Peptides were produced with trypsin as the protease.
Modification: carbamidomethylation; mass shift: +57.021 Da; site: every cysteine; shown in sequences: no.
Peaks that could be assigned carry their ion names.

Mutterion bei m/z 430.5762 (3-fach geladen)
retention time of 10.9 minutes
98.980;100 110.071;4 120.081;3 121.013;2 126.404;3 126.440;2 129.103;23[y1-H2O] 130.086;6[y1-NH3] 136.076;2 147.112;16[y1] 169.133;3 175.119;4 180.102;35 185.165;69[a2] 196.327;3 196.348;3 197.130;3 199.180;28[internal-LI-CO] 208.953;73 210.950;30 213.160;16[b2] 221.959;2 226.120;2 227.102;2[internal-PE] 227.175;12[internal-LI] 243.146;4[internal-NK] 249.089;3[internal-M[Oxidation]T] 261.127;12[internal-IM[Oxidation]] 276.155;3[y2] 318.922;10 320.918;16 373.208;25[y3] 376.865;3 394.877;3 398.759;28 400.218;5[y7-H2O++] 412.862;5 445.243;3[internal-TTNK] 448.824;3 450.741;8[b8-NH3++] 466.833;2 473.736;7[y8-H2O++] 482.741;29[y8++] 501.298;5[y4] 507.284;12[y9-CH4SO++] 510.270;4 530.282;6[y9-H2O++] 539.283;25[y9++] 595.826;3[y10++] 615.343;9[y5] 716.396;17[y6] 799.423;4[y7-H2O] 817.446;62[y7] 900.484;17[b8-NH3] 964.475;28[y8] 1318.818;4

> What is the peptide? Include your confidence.
VLIM[Oxidation]TTNKPEK [almost certain]

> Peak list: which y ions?
y1, y2, y3, y4, y5, y6, y7, y8, y9 and y10.

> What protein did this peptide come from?
Uncharacterized protein (SMACR_02616, A0A8S9A4N4), residues 693 to 703.

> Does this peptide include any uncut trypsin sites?
It has none.